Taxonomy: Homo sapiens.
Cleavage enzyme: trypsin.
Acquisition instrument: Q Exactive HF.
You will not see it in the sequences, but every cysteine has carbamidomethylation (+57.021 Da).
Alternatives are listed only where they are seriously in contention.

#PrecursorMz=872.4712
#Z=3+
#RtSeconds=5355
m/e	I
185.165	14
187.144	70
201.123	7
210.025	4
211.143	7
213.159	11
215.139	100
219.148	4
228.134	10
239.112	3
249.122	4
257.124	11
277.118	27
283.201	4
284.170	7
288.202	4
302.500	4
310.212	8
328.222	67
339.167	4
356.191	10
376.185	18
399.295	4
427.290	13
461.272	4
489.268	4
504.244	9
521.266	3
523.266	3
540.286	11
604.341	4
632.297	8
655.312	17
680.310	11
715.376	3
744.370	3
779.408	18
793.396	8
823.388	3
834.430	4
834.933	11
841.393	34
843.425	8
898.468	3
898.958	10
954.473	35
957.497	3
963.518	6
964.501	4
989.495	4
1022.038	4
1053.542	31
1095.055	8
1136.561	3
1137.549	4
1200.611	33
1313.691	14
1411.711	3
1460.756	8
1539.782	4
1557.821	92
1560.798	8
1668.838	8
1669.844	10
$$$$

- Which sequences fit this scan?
  TLLVFEVQQPFLFVLWDQQHK
Reliability: 0.99

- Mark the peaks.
  215.139 [b(2)], 1557.821 [y(12)], 187.144 [a(2)], 328.222 [b(3)], 954.473 [y(7)], 841.393 [y(6)], 1200.611 [y(9)], 1053.542 [y(8)], 277.118 [FE internal], 376.185 [VFE internal], 779.408 [y(12)^2], 655.312 [y(5)], 185.165 [LV-CO internal], 1313.691 [y(10)], 427.290 [b(4)], 834.933 [y(13)-NH3^2], 257.124 [QQ internal], 540.286 [y(4)], 213.159 [LV internal], 228.134 [VQ internal], 1669.844 [y(13)-NH3 iso1], 356.191 [VQQ internal], 898.958 [y(14)-NH3^2], 504.244 [FEVQ internal], 1460.756 [y(11)], 310.212 [b(3)-H2O], 1668.838 [y(13)-NH3], 1095.055 [y(17)^2], 284.170 [y(2)], 399.295 [a(4)], 834.430 [y(13)-H2O^2], 249.122 [FE-CO internal], 489.268 [LVFE internal], 898.468 [y(14)-H2O^2], 823.388 [y(6)-H2O]

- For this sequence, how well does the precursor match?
  The computed m/z is 872.4722; the error is therefore -1.1 ppm.